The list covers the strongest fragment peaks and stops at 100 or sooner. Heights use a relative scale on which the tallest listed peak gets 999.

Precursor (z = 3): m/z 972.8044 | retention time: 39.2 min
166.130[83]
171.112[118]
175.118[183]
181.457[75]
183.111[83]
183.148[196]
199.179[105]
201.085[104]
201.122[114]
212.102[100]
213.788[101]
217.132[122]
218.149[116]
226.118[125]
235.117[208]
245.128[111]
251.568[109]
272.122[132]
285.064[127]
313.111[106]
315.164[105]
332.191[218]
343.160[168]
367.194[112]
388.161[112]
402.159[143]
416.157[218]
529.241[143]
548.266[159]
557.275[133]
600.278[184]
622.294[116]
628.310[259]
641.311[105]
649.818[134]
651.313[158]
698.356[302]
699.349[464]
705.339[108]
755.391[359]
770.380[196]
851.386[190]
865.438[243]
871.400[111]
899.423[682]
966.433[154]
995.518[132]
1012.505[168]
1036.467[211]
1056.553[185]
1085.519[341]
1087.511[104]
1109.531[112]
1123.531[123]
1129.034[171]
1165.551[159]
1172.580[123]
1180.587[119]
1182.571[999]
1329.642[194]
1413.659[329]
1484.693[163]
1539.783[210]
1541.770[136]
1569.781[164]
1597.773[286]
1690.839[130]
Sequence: M(+15.99)S(-18.01)NIIAAAEITNADAIHPGYGFLSENAK 85%
Mods: oxidation on M1 and dehydration on S2 | Elemental formula: C128H198N34O42S | Theoretical neutral mass: 2915.4124 Da | Error: -7.2 ppm | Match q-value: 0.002 | Source protein: Biotin carboxylase (Fjoh_0644, A5FM87) | Location: 63-90 | Organism: Flavobacterium johnsoniae | Observed mass: 2915.391 Da | Order taken from the database: M1-I5, T11-D14, G19-Y20, G21-L23, S24-E25, A27-K28
Labelled peaks: [(201.085, "AE internal"), (201.122, "y2-17"), (218.149, "y2"), (235.117, "HP internal"), (272.122, "AAE internal"), (315.164, "y3-17"), (332.191, "y3"), (343.160, "AAAE internal"), (402.159, "TNAD internal"), (548.266, "y5"), (557.275, "b5"), (628.310, "b6"), (651.313, "y12-18^2"), (699.349, "b7"), (770.380, "b8"), (865.438, "y8"), (899.423, "b9"), (1012.505, "b10"), (1085.519, "y10"), (1109.531, "y21^2"), (1165.551, "y11-17"), (1180.587, "y23^2"), (1182.571, "y11"), (1413.659, "b14"), (1484.693, "b15"), (1569.781, "a16"), (1597.773, "b16")]

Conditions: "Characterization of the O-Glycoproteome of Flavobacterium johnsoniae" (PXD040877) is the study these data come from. The sample is from Flavobacterium johnsoniae UW101. Sample conditions: strain: UW101; material: soluble fraction; extract: SDS-PAGE gel bands, trypsin digest. Protease used: trypsin. The instrument in this experiment was Orbitrap Fusion Lumos.